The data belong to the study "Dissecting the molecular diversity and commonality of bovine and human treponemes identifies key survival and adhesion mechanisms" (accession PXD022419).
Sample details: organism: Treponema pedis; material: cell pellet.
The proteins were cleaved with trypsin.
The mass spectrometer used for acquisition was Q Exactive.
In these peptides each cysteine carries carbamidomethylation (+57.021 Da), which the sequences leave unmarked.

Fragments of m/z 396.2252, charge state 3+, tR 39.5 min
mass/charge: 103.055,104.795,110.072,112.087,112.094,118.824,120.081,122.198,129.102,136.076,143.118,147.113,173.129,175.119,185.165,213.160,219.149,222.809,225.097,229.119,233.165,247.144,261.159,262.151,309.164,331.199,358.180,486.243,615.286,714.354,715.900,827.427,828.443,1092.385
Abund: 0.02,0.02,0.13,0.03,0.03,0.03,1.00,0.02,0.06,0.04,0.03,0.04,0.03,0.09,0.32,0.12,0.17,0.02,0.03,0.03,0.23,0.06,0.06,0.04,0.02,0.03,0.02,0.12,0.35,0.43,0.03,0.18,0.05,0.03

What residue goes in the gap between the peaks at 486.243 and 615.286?
Spacing 129.043 -> glutamate (E), residue mass 129.043.

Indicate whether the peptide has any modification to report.
No, there is none to report.

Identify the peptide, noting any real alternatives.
{"LFVLVESHSR": "99%"}

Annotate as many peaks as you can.
y1 175.119 | y2 262.151 | y4 486.243 | y5 615.286 | y6 714.354 | b2 261.159 | a2 233.165 | int VL-CO 185.165 | int VL 213.160 | int FV-CO 219.149 | int SH 225.097 | int VE 229.119 | int FV 247.144 | imm H 110.072 | imm R-NH3 112.087 | imm F 120.081

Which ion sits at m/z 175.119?
m/z 175.119 represents y1, namely the last residue (R), charge 1+.

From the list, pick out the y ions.
y1, y2, y4, y5 and y6.